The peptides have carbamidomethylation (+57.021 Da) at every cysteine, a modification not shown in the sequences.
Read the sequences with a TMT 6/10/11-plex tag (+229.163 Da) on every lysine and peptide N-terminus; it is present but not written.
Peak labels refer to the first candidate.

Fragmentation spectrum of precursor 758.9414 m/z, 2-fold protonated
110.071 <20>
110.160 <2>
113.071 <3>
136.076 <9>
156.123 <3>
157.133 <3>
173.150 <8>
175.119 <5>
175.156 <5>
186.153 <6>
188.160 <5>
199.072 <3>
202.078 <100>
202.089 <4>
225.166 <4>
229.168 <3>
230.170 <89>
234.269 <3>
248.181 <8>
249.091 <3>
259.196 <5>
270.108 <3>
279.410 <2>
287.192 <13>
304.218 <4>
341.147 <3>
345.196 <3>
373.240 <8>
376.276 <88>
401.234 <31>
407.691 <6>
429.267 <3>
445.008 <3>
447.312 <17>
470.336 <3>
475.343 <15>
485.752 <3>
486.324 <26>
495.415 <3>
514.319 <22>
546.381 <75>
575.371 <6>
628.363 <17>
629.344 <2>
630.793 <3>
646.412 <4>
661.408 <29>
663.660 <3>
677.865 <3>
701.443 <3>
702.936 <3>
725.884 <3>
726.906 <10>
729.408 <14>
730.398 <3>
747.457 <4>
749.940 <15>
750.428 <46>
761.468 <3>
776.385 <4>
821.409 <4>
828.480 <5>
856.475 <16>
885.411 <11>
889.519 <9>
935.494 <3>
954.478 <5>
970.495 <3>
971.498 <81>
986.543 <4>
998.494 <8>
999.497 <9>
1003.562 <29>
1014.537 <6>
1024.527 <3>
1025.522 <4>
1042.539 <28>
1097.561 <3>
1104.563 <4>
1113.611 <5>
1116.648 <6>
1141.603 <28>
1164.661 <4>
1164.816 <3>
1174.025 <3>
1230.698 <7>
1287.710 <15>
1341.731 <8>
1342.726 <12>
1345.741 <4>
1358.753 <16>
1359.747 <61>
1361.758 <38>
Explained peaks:
376.276,y1
475.343,y2
546.381,y3
661.408,y4
889.519,y6
1003.562,y7
1116.648,y8
1230.698,y9
287.192,b1
401.234,b2
514.319,b3
628.363,b4
856.475,b6
971.498,b7
1042.539,b8
1141.603,b9
986.543,y7-NH3
954.478,b7-NH3
1024.527,b8-H2O
259.196,a1
373.240,a2
486.324,a3
828.480,a6
1014.537,a8
1113.611,a9
749.940,precursor-H2O(2+)
750.428,precursor-NH3(2+)
230.170,intact tag
1025.522,b8-H2O M+1
Interpretation: GNINEVDAVK (near certain, 99%)
PTMs: only the fixed ones
Formula: C60[13C]8H115N15[15N]2O21
Theoretical neutral mass: 1515.8663 Da
Precursor error: +1.3 ppm
Intensity explained: 58%
Observed mass: 1515.868 Da
Cleavage: one end was not made by the enzyme

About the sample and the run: The biological source of the sample is Chryseobacterium sp. P567. Sample conditions: strain: WX1; material: cells; time: 24 h; medium: doxycycline degradation medium. Protein cleavage by trypsin. MS2 spectra: HCD, acquired on Orbitrap Exploris 480.